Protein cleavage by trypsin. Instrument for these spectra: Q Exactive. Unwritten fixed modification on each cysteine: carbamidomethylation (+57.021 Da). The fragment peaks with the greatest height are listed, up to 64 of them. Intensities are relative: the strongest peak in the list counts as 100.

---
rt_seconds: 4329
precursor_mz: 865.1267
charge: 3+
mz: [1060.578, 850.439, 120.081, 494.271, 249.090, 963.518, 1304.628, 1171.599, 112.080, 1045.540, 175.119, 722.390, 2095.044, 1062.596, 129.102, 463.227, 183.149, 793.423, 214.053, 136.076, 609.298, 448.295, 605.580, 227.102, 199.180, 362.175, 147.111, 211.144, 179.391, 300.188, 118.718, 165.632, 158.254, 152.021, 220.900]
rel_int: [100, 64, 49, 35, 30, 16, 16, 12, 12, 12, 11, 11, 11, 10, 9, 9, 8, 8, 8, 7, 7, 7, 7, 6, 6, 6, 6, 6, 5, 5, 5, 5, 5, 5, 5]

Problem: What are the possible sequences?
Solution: TM[Oxidation]ITKPEVFLLDEPLGALDAFTR
Match confidence: 99%

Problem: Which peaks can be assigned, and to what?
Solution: 1060.578: y10; 850.439: y8; 120.081: imm. F; 494.271: y4; 249.090: b2; 963.518: y9; 1304.628: y12; 1171.599: y11-H2O; 1045.540: b9-H2O; 175.119: y1; 722.390: y6; 463.227: b4; 183.149: internal PL-CO; 793.423: y7; 609.298: y5; 227.102: internal PE; 362.175: b3; 211.144: internal PL

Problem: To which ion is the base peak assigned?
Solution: m/z 1060.578: y10, the last 10 residues (PLGALDAFTR), charge 1+.